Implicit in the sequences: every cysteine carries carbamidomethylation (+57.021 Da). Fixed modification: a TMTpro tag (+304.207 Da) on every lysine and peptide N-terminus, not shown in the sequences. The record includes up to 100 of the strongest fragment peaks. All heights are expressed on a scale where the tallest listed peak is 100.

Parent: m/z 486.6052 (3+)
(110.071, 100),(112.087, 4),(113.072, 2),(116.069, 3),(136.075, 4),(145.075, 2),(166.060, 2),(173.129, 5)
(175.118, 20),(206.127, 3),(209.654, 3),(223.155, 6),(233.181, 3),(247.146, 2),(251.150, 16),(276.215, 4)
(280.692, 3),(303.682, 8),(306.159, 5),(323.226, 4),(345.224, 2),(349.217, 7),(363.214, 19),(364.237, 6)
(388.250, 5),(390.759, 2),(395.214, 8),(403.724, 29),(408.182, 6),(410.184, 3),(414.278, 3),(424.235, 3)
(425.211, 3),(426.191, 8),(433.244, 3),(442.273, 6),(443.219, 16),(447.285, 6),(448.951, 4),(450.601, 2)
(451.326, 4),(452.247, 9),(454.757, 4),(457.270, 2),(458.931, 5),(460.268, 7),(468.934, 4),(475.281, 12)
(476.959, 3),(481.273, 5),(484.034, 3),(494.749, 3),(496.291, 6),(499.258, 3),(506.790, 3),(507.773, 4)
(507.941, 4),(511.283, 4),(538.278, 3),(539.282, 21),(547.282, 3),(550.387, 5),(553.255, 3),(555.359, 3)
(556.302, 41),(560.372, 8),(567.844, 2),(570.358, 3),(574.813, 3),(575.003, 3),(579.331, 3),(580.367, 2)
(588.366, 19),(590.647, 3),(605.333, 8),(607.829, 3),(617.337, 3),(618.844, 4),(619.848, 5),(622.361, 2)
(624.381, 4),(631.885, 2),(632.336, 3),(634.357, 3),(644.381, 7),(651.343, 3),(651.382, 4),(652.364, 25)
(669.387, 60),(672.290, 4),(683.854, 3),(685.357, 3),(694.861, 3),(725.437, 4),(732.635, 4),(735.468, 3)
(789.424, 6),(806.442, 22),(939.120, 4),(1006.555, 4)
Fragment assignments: 175.118 y1 +R | 306.159 y2 +M | 443.219 y3 +H | 556.302 y4 +I | 669.387 y5 +L | 806.442 y6 +H | 403.724 y6^2 | 460.268 y7^2 +I | 1006.555 y8 +S | 452.247 b1 +M[Oxidation] | 539.282 b2 +S | 652.364 b3 +I | 789.424 b4 +H | 395.214 b4^2 | 426.191 y3-NH3 | 475.281 b2-CH4SO | 588.366 b3-CH4SO | 634.357 b3-H2O | 511.283 a2 | 223.155 int. IH-CO | 251.150 int. IH | 110.071 H immonium | 112.087 R-NH3 immonium
Candidate sequences:
1. M[Oxidation]SIHLIHMR [high]
Mass error: -2.0 ppm
Bond coverage: 8 of 8
Neutral mass: 1456.794 Da
Residues the ladder does not order: none

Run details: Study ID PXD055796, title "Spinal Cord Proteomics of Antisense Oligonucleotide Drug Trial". Taxonomy: Homo sapiens. Recorded for this sample: run type: fraction series; material: spinal cord tissue; extract: high-pH reversed-phase peptide fraction; fraction: 24. The proteins were cleaved with trypsin. MS instrument: Orbitrap Astral | fragmentation: HCD.